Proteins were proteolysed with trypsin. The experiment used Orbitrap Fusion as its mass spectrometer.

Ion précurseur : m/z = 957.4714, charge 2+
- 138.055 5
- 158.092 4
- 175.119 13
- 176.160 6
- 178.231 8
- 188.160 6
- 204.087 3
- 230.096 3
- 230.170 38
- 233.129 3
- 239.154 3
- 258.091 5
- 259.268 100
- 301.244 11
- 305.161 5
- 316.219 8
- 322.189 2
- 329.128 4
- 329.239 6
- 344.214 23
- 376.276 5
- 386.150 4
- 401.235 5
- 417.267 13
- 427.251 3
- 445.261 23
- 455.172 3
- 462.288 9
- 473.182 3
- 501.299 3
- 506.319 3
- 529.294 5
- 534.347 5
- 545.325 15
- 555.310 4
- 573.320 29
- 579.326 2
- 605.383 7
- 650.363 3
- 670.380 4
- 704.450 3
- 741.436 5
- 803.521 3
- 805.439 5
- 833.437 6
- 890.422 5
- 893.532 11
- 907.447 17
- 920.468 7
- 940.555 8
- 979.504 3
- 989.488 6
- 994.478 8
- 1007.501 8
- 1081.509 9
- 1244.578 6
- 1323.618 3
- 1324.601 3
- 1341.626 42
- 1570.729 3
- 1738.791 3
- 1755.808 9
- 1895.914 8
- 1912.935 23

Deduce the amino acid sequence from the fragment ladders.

A precursor at m/z 957.4714 with charge 2+ means a neutral mass of 1912.928 Da.

y ladder as read from the C-terminus, with water plus a proton (19.018) as the base:
y1 175.119: +156.101 = R
y2 322.189: +147.070 = F
y 579.326: +257.137 = a gap (could be R + T, in either order)
y 650.363: +71.037 = A
y 907.447: +257.084 = a gap (could be C(+57.02) + P, or E + Q, in either order)
y 994.478: +87.031 = S
y 1081.509: +87.031 = S
y 1244.578: +163.069 = Y
y 1341.626: +97.048 = P
y 1570.729: +229.103 = a gap (could be Q + T, in either order)
Subtract the last y ion from the whole peptide (MH+): 343.21 = N with the terminal +229.16

b ladder, read from the N-terminal end, beginning with a proton (1.007):
b1 344.214: +343.207 = N with the terminal +229.16
b2 445.261: +101.047 = T
b3 573.320: +128.059 = Q
b5 833.437: +260.117 = a gap (could be L/I + M(+15.99), or P + Y, in either order)
b6 920.468: +87.031 = S
b7 1007.501: +87.033 = S

The steps fix (tmt)-NTQPYSS[257.084]A[257.137]FR, where a mass stands for residues that they leave open.

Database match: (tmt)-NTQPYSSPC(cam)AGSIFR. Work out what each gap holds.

PC(cam) accounts for the 257.084 gap (calc. 257.083).
GSI accounts for the 257.137 gap (calc. 257.138).
Peptide mass: 1912.930 Da (calculated).

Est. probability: 0.99
Fragment assignments: y1 +R = 175.119, y2 +F = 322.189, y5 +GSI = 579.326, y6 +A = 650.363, y8 +PC(cam) = 907.447, y9 +S = 994.478, y10 +S = 1081.509, y11 +Y = 1244.578, y12 +P = 1341.626, y14 +TQ = 1570.729, b1 +(tmt)-N = 344.214, b2 +T = 445.261, b3 +Q = 573.320, b5 +PY = 833.437, b6 +S = 920.468, b7 +S = 1007.501, y1-NH3 = 158.092, y2-NH3 = 305.161, y8-NH3 = 890.422, y12-H2O = 1323.618, y12-NH3 = 1324.601, b2-H2O = 427.251, b3-H2O = 555.310, b7-H2O = 989.488, a1 = 316.219, a2 = 417.267, a3 = 545.325, a5 = 805.439, a7 = 979.504, internal PC(cam)-CO = 230.096, internal PC(cam) = 258.091, internal PC(cam)A = 329.128, internal PC(cam)AG = 386.150, internal PC(cam)AGS = 473.182, whole tag = 230.170